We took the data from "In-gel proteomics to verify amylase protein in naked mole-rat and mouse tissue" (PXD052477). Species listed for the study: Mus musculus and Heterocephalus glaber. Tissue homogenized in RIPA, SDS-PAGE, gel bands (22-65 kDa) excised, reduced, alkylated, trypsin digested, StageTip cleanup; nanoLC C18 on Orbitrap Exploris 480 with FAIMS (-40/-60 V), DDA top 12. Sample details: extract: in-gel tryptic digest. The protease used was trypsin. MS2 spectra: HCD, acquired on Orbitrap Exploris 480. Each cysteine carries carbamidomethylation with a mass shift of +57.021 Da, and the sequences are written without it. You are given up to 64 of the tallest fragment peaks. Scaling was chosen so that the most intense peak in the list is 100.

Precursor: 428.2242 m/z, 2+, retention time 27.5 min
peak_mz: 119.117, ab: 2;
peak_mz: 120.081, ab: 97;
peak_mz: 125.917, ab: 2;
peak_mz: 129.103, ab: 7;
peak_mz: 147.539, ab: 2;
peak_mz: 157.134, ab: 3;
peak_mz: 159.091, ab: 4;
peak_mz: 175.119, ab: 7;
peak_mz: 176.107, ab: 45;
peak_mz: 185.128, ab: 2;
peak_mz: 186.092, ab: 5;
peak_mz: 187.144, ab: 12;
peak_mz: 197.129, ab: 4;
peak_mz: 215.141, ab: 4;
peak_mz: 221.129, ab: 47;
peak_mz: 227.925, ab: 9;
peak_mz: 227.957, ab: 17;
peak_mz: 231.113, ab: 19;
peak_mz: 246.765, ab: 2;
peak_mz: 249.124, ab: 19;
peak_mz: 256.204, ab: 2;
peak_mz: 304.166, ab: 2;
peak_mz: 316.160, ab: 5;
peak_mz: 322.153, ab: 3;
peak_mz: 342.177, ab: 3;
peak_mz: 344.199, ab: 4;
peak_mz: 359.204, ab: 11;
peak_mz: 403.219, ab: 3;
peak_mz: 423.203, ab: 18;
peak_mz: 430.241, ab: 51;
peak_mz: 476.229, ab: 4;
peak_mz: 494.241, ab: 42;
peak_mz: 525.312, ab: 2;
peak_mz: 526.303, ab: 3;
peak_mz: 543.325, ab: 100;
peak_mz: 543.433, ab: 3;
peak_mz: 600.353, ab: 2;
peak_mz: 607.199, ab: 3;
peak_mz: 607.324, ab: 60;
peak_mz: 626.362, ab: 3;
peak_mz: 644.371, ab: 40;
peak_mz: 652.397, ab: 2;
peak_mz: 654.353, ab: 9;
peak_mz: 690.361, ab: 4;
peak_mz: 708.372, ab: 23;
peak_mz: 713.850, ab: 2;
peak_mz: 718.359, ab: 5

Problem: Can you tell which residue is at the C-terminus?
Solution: Residue: arginine (R).

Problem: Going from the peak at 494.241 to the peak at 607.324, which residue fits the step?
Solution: A difference of 113.083 is observed; it matches leucine or isoleucine (L/I), residue mass 113.084.

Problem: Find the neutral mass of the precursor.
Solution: 854.434 Da, from (m/z − 1.00728) × 2.

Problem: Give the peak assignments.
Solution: 175.119 y(1), 322.153 y(2), 423.203 y(3), 494.241 y(4), 607.324 y(5), 304.166 y(5)++, 708.372 y(6), 249.124 b(2), 359.204 y(3)-CH4SO, 430.241 y(4)-CH4SO, 476.229 y(4)-H2O, 543.325 y(5)-CH4SO, 644.371 y(6)-CH4SO, 690.361 y(6)-H2O, 231.113 b(2)-H2O, 344.199 b(3)-H2O, 221.129 a(2), 157.134 int. LA-CO, 185.128 int. LA, 187.144 int. TL-CO, 197.129 int. TL-H2O, 215.141 int. TL, 120.081 immonium F

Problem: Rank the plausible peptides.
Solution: FTLATM(ox)R, probability 0.99

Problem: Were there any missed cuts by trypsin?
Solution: Missed cleavages: none.

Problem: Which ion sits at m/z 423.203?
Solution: You are looking at y(3) at m/z 423.203, which corresponds to the last 3 residues (TMR), charge 1+.

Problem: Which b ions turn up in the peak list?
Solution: b2.